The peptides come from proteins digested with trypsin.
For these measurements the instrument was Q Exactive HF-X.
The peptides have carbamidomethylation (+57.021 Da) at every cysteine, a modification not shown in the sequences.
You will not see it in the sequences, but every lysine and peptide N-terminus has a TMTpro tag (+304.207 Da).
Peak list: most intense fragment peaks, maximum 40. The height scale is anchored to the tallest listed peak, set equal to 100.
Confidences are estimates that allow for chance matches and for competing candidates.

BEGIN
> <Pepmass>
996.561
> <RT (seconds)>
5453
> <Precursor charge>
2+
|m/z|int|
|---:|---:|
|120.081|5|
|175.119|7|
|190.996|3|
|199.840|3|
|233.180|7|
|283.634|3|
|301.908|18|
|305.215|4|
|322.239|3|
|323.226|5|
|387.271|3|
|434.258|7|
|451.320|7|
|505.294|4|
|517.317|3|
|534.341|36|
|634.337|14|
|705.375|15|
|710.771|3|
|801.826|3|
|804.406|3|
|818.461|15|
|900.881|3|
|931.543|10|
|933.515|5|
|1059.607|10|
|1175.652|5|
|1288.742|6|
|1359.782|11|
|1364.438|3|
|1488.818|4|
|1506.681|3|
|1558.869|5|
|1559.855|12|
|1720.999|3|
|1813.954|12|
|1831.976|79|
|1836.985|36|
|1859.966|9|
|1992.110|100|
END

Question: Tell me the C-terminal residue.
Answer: Arginine (R)

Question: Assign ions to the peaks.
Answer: 1992.110 [prec]; 534.341 [y4]; 705.375 [b4]; 818.461 [b5]; 634.337 [b3]; 931.543 [b6]; 1059.607 [b7]; 434.258 [b1]; 175.119 [y1]; 120.081 [immonium F]; 1558.869 [y14]; 933.515 [y8]; 305.215 [intact tag]; 505.294 [b2]; 387.271 [y3]; 517.317 [y4-NH3]

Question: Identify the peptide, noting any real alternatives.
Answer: EAEALLQLNGDFLVR
Probability: 0.99

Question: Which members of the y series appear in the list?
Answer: y1, y3, y4, y8 and y14.